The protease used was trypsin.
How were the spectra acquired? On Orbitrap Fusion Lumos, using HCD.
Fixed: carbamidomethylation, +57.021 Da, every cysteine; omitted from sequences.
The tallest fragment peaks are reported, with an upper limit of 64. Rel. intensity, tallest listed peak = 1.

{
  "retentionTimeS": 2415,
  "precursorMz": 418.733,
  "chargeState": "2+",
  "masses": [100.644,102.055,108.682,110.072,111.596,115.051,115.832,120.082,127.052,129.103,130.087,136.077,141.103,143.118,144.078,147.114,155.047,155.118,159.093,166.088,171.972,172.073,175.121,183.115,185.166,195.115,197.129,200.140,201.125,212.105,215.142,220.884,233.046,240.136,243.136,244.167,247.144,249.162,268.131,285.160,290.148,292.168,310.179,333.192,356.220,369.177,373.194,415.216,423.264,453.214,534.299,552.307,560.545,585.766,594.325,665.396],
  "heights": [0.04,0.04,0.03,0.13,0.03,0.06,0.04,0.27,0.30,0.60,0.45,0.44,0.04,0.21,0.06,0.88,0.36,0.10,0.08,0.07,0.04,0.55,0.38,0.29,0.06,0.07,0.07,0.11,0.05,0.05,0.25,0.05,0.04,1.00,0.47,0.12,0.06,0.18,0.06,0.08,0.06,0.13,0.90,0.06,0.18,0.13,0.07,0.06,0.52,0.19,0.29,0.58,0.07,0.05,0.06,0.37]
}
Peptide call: GNIELYK (confident)
PTMs: none
Chemical formula: C38H61N9O12
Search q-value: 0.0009
Observed mass: 835.451 Da
Labelled peaks: 102.06 immonium E, 129.10 y1-H2O, 130.09 y1-NH3, 136.08 immonium Y, 144.08 a2, 147.11 y1, 155.05 b2-NH3, 172.07 b2, 215.14 internal-IE-CO, 243.14 internal-IE, 268.13 b3-NH3, 285.16 b3, 292.17 y2-H2O, 310.18 y2, 356.22 internal-IEL, 423.26 y3, 534.30 y4-H2O, 552.31 y4, 665.40 y5